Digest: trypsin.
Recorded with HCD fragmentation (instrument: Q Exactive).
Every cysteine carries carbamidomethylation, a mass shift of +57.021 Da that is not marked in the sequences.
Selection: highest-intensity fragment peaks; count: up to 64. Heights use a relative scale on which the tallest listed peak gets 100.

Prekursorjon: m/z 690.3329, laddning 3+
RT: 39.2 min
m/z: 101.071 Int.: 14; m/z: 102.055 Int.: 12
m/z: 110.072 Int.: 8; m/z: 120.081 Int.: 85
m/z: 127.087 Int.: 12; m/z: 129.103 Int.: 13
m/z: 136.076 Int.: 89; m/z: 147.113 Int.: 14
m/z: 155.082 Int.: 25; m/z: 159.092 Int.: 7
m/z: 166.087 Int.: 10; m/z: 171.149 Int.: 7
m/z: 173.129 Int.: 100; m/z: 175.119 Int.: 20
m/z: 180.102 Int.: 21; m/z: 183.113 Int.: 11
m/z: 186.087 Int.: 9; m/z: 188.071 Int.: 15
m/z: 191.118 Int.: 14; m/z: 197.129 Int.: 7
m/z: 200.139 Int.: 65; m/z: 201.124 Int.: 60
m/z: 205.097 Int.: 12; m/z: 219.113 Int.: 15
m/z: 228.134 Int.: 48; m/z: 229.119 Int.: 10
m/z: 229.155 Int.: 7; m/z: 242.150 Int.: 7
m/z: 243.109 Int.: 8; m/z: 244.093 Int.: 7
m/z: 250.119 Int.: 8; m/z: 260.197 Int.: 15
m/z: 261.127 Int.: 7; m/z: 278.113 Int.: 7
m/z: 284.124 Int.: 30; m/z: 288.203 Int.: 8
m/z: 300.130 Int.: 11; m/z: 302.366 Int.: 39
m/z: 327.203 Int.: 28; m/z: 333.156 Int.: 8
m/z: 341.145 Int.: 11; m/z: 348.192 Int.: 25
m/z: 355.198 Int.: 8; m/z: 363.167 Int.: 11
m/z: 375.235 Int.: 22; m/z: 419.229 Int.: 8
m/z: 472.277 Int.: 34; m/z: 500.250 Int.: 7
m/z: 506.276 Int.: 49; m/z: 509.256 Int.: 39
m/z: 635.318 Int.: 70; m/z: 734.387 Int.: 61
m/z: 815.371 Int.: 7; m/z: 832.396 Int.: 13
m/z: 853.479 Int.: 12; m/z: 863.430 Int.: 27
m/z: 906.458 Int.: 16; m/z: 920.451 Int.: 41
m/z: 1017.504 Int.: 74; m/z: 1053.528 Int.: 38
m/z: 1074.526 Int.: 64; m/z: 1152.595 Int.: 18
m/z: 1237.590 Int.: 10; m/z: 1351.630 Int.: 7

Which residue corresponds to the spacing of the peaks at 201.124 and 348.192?
The match is phenylalanine (F): gap 147.068, residue mass 147.068.

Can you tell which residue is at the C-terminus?
The residue is arginine (R).

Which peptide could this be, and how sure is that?
SLFANGQNYGPGEVEMSLR
Reliability: secure
Could also be: none

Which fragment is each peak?
  101.071 Imm-Q
  102.055 Imm-E
  120.081 Imm-F
  127.087 int GP-CO
  136.076 Imm-Y
  155.082 int GP
  173.129 a2
  175.119 y1
  183.113 b2-H2O
  186.087 int AN
  191.118 int FA-CO
  201.124 b2
  219.113 int FA
  229.119 int EV
  243.109 int QN
  250.119 int NY-CO
  278.113 int NY
  284.124 int PGE
  288.203 y2
  300.130 int NGQ
  333.156 int FAN
  341.145 int GPGE
  348.192 b3
  375.235 y3
  419.229 b4
  500.250 y9-H2O 2+
  506.276 y4
  509.256 y9 2+
  635.318 y5
  734.387 y6
  815.371 b8-NH3
  832.396 b8
  863.430 y7
  920.451 y8
  1017.504 y9
  1074.526 y10
  1237.590 y11
  1351.630 y12

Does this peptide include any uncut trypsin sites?
Missed cleavages: none.

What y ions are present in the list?
y1, y2, y3, y4, y5, y6, y7, y8, y9, y10, y11 and y12.